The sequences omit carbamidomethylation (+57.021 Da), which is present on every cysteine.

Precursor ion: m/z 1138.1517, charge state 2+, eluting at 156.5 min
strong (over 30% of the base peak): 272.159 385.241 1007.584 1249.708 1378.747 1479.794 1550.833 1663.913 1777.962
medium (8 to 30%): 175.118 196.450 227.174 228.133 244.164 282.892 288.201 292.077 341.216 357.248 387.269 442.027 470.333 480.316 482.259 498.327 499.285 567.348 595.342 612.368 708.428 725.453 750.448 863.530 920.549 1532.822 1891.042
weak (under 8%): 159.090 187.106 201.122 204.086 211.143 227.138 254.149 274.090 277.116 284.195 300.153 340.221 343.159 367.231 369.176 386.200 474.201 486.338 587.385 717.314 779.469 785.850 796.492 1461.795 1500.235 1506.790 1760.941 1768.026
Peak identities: 175.12 y1 +R, 288.20 y2 +L, 387.27 y3 +V, 486.34 y4 +V, 587.39 y5 +T, 750.45 y6 +Y, 863.53 y7 +L, 920.55 y8 +G, 1007.58 y9 +S, 1249.71 y11 +LE, 1378.75 y12 +E, 1479.79 y13 +T, 1550.83 y14 +A, 1663.91 y15 +L, 1777.96 y16 +N, 1891.04 y17 +L, 272.16 b3 +TGI, 385.24 b4 +I, 498.33 b5 +L, 612.37 b6 +N, 725.45 b7 +L, 796.49 b8 +A, 1461.80 y13-H2O, 1532.82 y14-H2O, 1760.94 y16-NH3, 254.15 b3-H2O, 367.23 b4-H2O, 480.32 b5-H2O, 595.34 b6-NH3, 708.43 b7-NH3, 779.47 b8-NH3, 244.16 a3, 357.25 a4, 470.33 a5, 201.12 int TV, 227.17 int II, 228.13 int LN, 284.20 int GII, 341.22 int ILN
Best candidate: TGIILNLATELESGLYTVVLR (99%)
Mods: none | Monoisotopic mass: 2274.2835 Da | Mass error: +2.3 ppm | Intensity explained: 82% | Source protein: Cadherin-1 (CDH1, A0A0E3DBY0) | Residues: 670-690 | Organism: Sparus aurata

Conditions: The sample was obtained from Sparus aurata. Recorded for this sample: material: skin mucus; treatment: hypoxia. Proteins were proteolysed with trypsin. The peptides were measured on Q Exactive.